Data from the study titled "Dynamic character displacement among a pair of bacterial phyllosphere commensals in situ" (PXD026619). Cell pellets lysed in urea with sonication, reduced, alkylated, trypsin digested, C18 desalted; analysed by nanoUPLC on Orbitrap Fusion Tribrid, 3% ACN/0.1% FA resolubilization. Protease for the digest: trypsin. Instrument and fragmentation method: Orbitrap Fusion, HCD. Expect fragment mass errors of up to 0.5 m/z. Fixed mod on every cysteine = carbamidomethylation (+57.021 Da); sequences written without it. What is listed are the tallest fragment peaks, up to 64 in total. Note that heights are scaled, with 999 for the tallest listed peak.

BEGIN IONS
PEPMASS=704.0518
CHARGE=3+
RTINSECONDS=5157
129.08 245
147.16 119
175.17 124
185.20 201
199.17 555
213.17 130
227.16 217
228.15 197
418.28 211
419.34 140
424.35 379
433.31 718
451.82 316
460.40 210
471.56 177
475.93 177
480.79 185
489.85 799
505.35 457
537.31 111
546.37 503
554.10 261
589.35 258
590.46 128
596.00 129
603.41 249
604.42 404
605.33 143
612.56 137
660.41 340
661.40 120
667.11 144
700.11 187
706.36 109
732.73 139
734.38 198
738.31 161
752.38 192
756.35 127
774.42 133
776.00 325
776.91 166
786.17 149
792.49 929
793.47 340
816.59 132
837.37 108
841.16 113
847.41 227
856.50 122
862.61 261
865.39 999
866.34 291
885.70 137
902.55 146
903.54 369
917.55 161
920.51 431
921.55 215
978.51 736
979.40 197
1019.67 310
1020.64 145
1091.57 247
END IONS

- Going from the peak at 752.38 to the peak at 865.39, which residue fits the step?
  A gap of 113.01 fits leucine or isoleucine (L/I), residue mass 113.08.

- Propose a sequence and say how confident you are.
  1) AEHDTPTLILVQSTVSGTLK 0.99

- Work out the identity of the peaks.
  129.08 y1-H2O, 147.16 y1, 227.16 b4^2+, 418.28 y4, 433.31 b8^2+, 489.85 b9^2+, 505.35 y5, 546.37 b10^2+, 554.10 b5, 596.00 b11^2+, 604.42 y6, 605.33 y6 13C, 734.38 b7-H2O, 752.38 b7, 774.42 y8-H2O, 792.49 y8, 793.47 y8 13C, 847.41 b8-H2O or b16^2+, 865.39 b8, 866.34 b8 13C, 902.55 y9-H2O, 903.54 y9-NH3, 920.51 y9, 921.55 y9 13C, 978.51 b9, 979.40 b9 13C, 1019.67 y10, 1020.64 y10 13C, 1091.57 b10

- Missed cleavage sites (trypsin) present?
  No missed cleavages.

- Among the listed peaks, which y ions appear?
  y1, y4, y5, y6, y8, y9 and y10.

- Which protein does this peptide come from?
  PRC-barrel domain-containing protein (N4G62_16265, A0ABU5LUI0, Sphingomonas sanguinis), residues 2 to 21; number of other genes with the same peptide: 1.

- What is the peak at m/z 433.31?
  m/z 433.31: b8^2+, the first 8 residues (AEHDTPTL), charge 2+.